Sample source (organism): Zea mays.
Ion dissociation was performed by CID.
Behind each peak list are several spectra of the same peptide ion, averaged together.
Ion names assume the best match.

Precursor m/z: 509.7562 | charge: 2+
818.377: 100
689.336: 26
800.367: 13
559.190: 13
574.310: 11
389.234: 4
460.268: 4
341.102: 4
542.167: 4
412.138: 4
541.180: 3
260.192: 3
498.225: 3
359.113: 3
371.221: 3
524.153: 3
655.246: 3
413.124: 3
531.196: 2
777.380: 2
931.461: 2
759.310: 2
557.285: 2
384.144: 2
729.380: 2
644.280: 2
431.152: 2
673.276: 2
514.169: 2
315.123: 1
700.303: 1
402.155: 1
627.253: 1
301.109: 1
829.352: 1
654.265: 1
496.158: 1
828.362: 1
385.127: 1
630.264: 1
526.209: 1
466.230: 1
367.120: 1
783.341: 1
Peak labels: 818.377 y(7); 689.336 y(6); 800.367 y(7)-H2O; 574.310 y(5); 389.234 y(3); 460.268 y(4); 341.102 internal-EDN-H2O; 260.192 y(2); 359.113 internal-EDN; 371.221 y(3)-H2O; 931.461 y(8); 759.310 b(7); 557.285 y(5)-NH3; 315.123 internal-NAE; 301.109 internal-DNA; 630.264 b(6); 466.230 y(8)^2
Sequences that fit:
1. SIEDNAEIK | 99%
PTMs: none
Elemental formula: C42H71N11O18
Monoisotopic mass: 1017.4979 Da